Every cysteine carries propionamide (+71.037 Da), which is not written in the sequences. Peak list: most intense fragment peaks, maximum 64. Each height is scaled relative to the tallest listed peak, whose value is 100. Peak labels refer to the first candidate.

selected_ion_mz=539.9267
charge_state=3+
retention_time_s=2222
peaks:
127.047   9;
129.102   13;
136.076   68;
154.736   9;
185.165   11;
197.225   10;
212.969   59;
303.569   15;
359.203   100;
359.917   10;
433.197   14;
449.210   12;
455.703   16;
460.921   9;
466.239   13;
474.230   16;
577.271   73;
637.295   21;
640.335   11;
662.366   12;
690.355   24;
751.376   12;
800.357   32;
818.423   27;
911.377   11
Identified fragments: 359.20 [y3 +PSR] | 474.23 [y4 +D] | 637.30 [y5 +Y] | 800.36 [y6 +Y] | 449.21 [b3 +REY] | 577.27 [b4 +Q] | 690.36 [b5 +L] | 818.42 [b6 +Q] | 911.38 [y7-NH3] | 455.70 [y7-H2O++] | 662.37 [a5] | 136.08 [Imm-Y]
Best hit: REYQLQYYDPSR
Probability correct: 99%
Lower-ranked matches: none found
Monoisotopic mass: 1616.7583 Da | Backbone bonds with an ion: 7 of 11 | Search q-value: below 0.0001 | Residues the ladder does not order: R1-Y3, P10-R12

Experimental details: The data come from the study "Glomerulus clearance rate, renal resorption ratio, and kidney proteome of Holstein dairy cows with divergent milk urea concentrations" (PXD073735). Material from Bos taurus was analysed. Conditions of this sample: strain: German Holstein; material: kidney cortex and medulla; medium: total mixed ration, 15% crude protein. Digestion enzyme: trypsin. Measured on Q Exactive HF.